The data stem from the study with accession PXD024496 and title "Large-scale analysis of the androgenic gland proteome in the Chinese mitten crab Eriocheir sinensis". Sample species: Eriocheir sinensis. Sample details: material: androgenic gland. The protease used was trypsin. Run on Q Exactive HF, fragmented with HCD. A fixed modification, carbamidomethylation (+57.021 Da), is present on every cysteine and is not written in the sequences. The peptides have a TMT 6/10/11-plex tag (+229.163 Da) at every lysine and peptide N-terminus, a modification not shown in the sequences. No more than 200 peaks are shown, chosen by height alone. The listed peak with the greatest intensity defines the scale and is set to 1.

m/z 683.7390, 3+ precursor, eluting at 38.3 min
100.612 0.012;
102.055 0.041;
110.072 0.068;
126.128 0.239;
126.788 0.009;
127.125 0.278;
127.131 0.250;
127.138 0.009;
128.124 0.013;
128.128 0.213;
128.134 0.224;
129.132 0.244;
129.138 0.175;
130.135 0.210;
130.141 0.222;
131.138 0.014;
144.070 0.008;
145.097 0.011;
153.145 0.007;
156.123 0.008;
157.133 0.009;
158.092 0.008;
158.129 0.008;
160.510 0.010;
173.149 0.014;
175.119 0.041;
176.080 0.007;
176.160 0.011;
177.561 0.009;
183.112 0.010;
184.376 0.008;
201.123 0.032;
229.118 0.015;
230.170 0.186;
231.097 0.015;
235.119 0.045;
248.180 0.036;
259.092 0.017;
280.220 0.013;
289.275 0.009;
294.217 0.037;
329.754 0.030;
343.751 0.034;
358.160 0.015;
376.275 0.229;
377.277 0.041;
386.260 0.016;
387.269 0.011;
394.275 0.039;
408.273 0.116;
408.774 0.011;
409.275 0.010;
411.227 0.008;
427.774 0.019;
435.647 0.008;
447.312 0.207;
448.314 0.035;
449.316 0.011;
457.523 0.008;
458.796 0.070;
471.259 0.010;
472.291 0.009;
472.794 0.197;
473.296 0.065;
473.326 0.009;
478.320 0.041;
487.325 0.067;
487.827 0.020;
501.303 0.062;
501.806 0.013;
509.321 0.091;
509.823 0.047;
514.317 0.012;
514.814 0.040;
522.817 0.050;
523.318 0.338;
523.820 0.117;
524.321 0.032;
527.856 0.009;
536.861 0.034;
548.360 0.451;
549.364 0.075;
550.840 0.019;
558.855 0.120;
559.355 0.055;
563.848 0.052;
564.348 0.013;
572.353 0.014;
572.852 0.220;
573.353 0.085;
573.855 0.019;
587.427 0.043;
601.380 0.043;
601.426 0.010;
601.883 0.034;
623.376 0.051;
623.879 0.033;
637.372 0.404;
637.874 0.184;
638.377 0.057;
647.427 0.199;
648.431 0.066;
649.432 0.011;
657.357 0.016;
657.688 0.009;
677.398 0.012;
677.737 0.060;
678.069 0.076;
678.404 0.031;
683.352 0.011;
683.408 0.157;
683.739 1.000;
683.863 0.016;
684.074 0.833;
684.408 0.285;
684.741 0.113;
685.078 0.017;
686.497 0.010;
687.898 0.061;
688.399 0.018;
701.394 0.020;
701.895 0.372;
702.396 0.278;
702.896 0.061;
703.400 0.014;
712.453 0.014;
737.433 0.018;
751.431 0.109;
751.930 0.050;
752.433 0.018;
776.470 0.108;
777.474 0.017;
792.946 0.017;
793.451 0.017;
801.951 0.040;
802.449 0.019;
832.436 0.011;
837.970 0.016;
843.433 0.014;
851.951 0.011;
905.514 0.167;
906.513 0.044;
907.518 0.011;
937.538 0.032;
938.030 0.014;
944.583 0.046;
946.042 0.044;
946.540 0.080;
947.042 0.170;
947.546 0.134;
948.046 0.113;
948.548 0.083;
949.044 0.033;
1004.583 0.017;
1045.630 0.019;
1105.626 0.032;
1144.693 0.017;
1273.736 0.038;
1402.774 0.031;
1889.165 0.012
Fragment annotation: 376.275 [y1 +K], 647.427 [y4 +ASL], 776.470 [y5 +Q[Deamidated]], 905.514 [y6 +Q[Deamidated]], 1105.626 [y8 +SL], 587.427 [b1 +K], 294.217 [b1++], 408.273 [b3++ +EV], 944.583 [b4 +E], 472.794 [b4++], 1144.693 [b6 +SL], 572.852 [b6++], 1273.736 [b7 +Q[Deamidated]], 637.372 [b7++], 1402.774 [b8 +Q[Deamidated]], 701.895 [b8++], 563.848 [b6-H2O++], 677.737 [precursor-H2O+++], 683.739 [precursor+++], 183.112 [internal SL-H2O], 201.123 [internal SL], 229.118 [internal EV], 231.097 [internal Q[Deamidated]Q[Deamidated]-CO], 259.092 [internal Q[Deamidated]Q[Deamidated]], 358.160 [internal EVE], 102.055 [E immonium], 230.170 [cleaved tag], 126.128 [reporter ion], 127.125 [reporter ion], 127.131 [reporter ion], 127.138 [reporter ion], 128.124 [reporter ion], 128.128 [reporter ion], 128.134 [reporter ion], 129.132 [reporter ion], 129.138 [reporter ion], 130.135 [reporter ion], 130.141 [reporter ion], 131.138 [reporter ion], 377.277 [y1 13C], 408.774 [b3++ 13C], 409.275 [b3++ 13C2], 473.296 [b4++ 13C], 564.348 [b6-H2O++ 13C], 573.353 [b6++ 13C], 573.855 [b6++ 13C2], 637.874 [b7++ 13C], 638.377 [b7++ 13C2], 648.431 [y4 13C], 649.432 [y4 13C2], 678.069 [precursor-H2O+++ 13C], 678.404 [precursor-H2O+++ 13C2], 684.074 [precursor+++ 13C], 684.408 [precursor+++ 13C2], 684.741 [precursor+++ 13C3], 702.396 [b8++ 13C], 702.896 [b8++ 13C2], 703.400 [b8++ 13C3], 777.474 [y5 13C], 906.513 [y6 13C], 907.518 [y6 13C2]
Call: KEVESLQ[Deamidated]Q[Deamidated]ASLK - medium; alternatively KEVSELQ[Deamidated]Q[Deamidated]ASLK - very low